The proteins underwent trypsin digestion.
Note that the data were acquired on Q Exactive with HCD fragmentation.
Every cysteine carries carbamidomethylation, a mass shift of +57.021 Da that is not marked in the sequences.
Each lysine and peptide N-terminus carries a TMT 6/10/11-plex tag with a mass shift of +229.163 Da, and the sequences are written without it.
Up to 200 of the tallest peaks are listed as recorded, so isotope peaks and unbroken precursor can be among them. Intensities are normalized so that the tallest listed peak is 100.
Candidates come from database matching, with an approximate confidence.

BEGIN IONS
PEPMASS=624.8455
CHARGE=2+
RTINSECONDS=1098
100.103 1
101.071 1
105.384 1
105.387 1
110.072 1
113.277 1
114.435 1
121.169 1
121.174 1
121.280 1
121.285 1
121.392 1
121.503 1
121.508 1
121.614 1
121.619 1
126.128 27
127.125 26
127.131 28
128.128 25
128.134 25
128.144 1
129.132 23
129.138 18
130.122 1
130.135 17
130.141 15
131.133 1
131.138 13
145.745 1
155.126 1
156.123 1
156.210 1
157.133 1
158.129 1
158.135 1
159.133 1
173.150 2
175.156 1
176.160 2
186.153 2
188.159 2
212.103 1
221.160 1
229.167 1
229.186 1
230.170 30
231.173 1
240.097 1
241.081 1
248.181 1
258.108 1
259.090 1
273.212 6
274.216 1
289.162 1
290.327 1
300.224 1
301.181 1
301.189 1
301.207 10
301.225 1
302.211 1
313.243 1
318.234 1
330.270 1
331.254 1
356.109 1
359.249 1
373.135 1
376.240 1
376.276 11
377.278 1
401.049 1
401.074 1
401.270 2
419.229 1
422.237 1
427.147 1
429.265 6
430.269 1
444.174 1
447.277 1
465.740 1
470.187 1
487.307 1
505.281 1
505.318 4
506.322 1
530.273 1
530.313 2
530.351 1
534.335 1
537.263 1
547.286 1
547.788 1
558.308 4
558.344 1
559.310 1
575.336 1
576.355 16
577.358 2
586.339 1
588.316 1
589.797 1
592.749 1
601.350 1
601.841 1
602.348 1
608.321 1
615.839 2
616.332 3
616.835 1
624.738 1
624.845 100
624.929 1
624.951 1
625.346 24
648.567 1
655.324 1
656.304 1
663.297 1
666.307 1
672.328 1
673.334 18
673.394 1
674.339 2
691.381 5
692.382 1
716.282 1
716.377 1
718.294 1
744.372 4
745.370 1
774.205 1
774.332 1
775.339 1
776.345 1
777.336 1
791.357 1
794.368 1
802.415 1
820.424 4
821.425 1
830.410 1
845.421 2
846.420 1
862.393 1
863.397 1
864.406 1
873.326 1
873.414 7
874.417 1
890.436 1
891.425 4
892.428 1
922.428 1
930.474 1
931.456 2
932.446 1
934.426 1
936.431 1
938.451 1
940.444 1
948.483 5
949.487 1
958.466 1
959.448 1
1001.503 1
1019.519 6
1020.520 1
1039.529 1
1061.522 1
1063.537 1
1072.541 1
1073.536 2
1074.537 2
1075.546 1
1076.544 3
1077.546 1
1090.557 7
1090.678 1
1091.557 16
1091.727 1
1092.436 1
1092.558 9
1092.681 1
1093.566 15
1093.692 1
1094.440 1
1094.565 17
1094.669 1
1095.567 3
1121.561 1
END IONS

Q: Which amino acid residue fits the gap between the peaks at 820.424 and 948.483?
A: Gap 128.059: glutamine (Q), residue mass 128.059.

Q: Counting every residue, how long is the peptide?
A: 7 residues.

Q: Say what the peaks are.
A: y1 376.28, y2 505.32, y3 576.36, y4 691.38, y5 820.42, y6 948.48, b1 301.21, b2 429.27, b3 558.31, b4 673.33, b5 744.37, b6 873.41, y1-NH3 359.25, y2-H2O 487.31, y3-H2O 558.34, y5-H2O 802.42, y6-H2O 930.47, y6-NH3 931.46, y6-H2O++ 465.74, b4-H2O 655.32, b4-NH3 656.30, a1 273.21, a2 401.27, a3 530.31, a5 716.38, a6 845.42, precursor-H2O++ 615.84, precursor-NH3++ 616.33, precursor++ 624.85, internal-QE-H2O 240.10, internal-QE 258.11, internal-QED 373.14, internal-QEDA 444.17, immonium Q 101.07, whole tag 230.17, reporter ion 126.13, reporter ion 127.13, reporter ion 127.13, reporter ion 128.13, reporter ion 128.13, reporter ion 129.13, reporter ion 129.14, reporter ion 130.14, reporter ion 130.14, reporter ion 131.13, reporter ion 131.14, whole tag isotope 231.17, a1 isotope 274.22, b1 isotope 302.21, y1 isotope 377.28, b2 isotope 430.27, y2 isotope 506.32, b3 isotope 559.31, y3 isotope 577.36, precursor-NH3++ isotope 616.84, precursor++ isotope 625.35, b4 isotope 674.34, y4 isotope 692.38, b5 isotope 745.37, y5 isotope 821.43, a6 isotope 846.42, b6 isotope 874.42, y6 isotope 949.49

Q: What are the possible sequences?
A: AQEDAEK (secure, 99%)

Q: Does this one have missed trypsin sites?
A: Count: 0.

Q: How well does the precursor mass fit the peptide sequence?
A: With a calculated m/z of 624.8454, the error comes to +0.1 ppm.

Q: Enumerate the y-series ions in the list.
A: y1, y2, y3, y4, y5 and y6.

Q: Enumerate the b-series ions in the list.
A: b1, b2, b3, b4, b5 and b6.